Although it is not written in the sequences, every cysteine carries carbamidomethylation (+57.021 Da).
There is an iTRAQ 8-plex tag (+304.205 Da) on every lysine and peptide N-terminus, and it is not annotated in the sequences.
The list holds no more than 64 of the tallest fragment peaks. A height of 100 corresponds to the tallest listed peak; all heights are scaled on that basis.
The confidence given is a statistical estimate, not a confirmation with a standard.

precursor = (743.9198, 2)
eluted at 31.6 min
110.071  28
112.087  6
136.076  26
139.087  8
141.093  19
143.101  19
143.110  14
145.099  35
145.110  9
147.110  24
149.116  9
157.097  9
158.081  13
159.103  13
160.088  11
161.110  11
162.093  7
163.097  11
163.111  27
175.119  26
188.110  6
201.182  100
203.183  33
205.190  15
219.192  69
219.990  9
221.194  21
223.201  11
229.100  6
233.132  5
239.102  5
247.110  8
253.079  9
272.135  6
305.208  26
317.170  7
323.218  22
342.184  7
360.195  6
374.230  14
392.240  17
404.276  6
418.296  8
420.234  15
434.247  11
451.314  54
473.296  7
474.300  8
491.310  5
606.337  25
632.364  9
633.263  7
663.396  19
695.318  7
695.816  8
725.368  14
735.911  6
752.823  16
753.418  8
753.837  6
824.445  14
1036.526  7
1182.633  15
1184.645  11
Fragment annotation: 451.314: y1, 663.396: y3, 392.240: b1, 491.310: b2, 606.337: b3, 753.418: b4, 824.445: b5, 1036.526: b7, 473.296: b2-H2O
Proposed peptides:
1. SVDFAPDK (0.98)
PTMs: only the fixed ones
Elemental formula: C53[13C]14H107N15[15N]2O20
Intensity explained: 15%
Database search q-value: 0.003

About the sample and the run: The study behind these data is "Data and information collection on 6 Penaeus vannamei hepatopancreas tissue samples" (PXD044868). The sample was prepared from Penaeus vannamei. Recorded for this sample: material: hepatopancreas; treatment: white spot syndrome virus infection; time: 12 h post infection. The protein sample was treated with trypsin for digestion. The experiment used Q Exactive HF as its mass spectrometer.